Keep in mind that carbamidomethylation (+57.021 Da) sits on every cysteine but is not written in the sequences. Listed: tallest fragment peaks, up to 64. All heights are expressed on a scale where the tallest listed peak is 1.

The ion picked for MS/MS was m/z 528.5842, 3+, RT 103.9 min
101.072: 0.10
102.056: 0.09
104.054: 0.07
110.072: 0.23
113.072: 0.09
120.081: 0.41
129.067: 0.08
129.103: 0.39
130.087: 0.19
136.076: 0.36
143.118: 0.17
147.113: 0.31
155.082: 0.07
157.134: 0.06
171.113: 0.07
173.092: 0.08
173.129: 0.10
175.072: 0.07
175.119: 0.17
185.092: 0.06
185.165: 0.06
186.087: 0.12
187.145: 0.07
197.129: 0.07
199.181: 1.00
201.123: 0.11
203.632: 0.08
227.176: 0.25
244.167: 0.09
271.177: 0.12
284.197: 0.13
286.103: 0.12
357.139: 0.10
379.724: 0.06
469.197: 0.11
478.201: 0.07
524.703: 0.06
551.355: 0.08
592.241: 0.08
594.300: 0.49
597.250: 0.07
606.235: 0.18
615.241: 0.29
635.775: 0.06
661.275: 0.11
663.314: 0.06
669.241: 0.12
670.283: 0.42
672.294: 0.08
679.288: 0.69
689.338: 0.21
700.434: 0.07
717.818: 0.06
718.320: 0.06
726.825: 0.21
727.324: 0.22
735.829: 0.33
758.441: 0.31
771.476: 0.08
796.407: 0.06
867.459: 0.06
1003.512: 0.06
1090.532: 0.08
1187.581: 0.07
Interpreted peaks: y1 = 147.11, y5 = 689.34, y7++ = 478.20, y10++ = 635.78, y11++ = 679.29, y12++ = 735.83, b2 = 227.18, y1-H2O = 129.10, y1-NH3 = 130.09, y7-H2O++ = 469.20, y11-H2O++ = 670.28, y12-H2O++ = 726.83, y12-NH3++ = 727.32, a2 = 199.18, internal LS-CO = 173.13, internal SS = 175.07, internal LS = 201.12, immonium Q = 101.07, immonium H = 110.07, immonium Y = 136.08
Candidate peptides:
1) LLSSLDIDHNQYK plus a calcium ion in place of two protons (+37.947 Da), site not determined | 90%
Precursor neutral mass: 1582.731 Da

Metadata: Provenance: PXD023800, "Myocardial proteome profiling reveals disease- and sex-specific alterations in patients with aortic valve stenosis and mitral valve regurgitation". Sample from Homo sapiens. Conditions of this sample: run type: pooled QC; method: Q Exactive HF-X, label-free data-dependent acquisition, unfractionated. The protease here was trypsin. The spectra were recorded with HCD fragmentation.